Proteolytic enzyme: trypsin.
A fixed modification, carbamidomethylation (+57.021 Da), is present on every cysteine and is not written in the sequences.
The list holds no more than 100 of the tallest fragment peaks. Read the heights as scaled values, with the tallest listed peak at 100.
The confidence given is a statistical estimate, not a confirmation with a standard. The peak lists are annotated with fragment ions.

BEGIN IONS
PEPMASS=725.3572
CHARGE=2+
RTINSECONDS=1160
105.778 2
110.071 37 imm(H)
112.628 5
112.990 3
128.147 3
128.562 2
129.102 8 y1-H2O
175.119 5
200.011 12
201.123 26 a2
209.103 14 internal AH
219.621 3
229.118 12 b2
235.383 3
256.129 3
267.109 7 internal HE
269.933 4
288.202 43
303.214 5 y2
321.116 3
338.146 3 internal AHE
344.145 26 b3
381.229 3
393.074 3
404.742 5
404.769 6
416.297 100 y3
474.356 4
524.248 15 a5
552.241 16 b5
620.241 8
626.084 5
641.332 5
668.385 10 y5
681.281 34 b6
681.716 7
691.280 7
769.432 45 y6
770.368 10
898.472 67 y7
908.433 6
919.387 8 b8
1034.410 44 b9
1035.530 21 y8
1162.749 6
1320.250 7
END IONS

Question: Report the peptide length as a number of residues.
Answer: A total of 12 residues.

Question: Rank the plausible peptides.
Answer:
  DLDAHETHDIRK	confident

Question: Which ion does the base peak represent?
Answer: At m/z 416.297 the ion is y3, which denotes the last 3 residues (IRK), charge 1+.

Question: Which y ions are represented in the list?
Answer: y2, y3, y5, y6, y7 and y8.

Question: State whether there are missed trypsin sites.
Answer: 1 in total, after R11.